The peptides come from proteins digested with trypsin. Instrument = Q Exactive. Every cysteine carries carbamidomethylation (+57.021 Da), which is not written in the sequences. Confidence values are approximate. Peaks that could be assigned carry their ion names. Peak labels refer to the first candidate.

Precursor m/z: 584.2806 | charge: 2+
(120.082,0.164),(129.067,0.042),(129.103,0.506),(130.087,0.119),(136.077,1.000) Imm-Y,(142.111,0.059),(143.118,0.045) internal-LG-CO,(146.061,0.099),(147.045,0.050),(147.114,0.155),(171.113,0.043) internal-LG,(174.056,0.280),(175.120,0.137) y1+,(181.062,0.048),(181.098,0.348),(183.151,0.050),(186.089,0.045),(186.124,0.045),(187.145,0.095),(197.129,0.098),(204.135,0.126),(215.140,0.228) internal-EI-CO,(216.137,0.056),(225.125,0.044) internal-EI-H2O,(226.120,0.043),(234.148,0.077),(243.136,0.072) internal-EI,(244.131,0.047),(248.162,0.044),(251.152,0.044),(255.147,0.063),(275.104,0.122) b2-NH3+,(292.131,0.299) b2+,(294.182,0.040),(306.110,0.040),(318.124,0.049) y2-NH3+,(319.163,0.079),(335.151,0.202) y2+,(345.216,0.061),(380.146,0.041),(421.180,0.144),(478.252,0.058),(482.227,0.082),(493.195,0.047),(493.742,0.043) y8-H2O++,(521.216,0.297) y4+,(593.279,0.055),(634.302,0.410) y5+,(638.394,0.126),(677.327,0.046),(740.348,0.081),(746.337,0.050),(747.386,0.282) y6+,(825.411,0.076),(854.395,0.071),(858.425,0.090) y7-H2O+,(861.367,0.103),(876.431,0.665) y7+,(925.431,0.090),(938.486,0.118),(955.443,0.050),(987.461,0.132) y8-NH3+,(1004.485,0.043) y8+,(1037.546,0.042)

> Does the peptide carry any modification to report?
No modification to report.

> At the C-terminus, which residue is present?
The residue is arginine (R).

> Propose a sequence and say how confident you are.
YQEILGECR
Estimated probability: 99%

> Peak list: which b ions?
b2.

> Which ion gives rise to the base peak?
m/z 136.077 is Imm-Y: the immonium ion of tyrosine.